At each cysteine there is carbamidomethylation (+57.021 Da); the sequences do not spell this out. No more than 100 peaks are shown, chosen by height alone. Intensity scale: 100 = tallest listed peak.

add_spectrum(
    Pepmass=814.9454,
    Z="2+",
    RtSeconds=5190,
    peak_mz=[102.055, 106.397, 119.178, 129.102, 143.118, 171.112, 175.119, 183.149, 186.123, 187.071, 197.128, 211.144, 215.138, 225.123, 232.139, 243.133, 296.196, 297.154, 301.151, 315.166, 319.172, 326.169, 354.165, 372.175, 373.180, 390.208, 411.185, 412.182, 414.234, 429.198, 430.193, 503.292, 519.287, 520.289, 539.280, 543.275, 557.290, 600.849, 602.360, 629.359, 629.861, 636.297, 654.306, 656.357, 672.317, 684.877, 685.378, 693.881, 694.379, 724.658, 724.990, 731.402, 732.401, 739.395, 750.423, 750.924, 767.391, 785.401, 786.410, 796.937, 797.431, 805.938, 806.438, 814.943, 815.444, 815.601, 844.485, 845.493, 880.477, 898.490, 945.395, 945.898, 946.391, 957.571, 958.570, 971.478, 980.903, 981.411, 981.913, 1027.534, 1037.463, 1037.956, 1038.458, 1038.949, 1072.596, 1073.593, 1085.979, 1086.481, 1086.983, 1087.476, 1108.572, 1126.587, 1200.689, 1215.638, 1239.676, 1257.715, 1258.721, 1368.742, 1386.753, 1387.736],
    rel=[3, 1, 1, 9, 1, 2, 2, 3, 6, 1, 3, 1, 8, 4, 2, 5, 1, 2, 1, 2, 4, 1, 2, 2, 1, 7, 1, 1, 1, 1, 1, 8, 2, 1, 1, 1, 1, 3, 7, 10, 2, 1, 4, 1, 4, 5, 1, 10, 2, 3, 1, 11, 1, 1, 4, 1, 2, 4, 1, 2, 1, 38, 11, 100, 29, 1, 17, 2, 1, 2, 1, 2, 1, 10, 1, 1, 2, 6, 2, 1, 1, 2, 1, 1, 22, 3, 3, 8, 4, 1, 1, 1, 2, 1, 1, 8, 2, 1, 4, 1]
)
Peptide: ELEGKDILEVLASGR
P(correct): 65%
Could also be: ELEGKDILEVIASGR 30%
Leucine and isoleucine cannot be told apart here.
Measured neutral mass: 1627.876 Da
Peak annotations (top candidate): y1 at 175.119 | y2 at 232.139 | y3 at 319.172 | y4 at 390.208 | y5 at 503.292 | y6 at 602.360 | y7 at 731.402 | y8 at 844.485 | y9 at 957.571 | y10 at 1072.596 | y11 at 1200.689 | y11^2 at 600.849 | y12 at 1257.715 | y12^2 at 629.359 | y13 at 1386.753 | y13^2 at 693.881 | y14^2 at 750.423 | b2 at 243.133 | b3 at 372.175 | b4 at 429.198 | b5 at 557.290 | b6 at 672.317 | b7 at 785.401 | b8 at 898.490 | b9 at 1027.534 | b10 at 1126.587 | b11 at 1239.676 | y8-NH3^2 at 414.234 | y13-H2O at 1368.742 | y13-H2O^2 at 684.877 | b2-H2O at 225.123 | b3-H2O at 354.165 | b4-H2O at 411.185 | b5-H2O at 539.280 | b6-H2O at 654.306 | b7-H2O at 767.391 | b8-H2O at 880.477 | a1 at 102.055 | a2 at 215.138 | parent-H2O^2 at 805.938 | parent^2 at 814.943 | int GK at 186.123 | int EG at 187.071 | int EGK-H2O at 297.154 | int GKD at 301.151 | int EGK at 315.166 | int EGKD at 430.193 | b3 isotope at 373.180 | y12^2 isotope at 629.861 | y13-H2O^2 isotope at 685.378 | y13^2 isotope at 694.379 | y7 isotope at 732.401 | y14^2 isotope at 750.924 | b7 isotope at 786.410 | parent-H2O^2 isotope at 806.438 | parent^2 isotope at 815.444 | y8 isotope at 845.493 | y9 isotope at 958.570 | y10 isotope at 1073.593 | y12 isotope at 1258.721

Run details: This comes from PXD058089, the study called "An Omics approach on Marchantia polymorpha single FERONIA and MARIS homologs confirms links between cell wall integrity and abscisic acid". The sample derives from Marchantia polymorpha. Cleaved with trypsin. Spectra from Q Exactive Plus, fragmentation method HCD.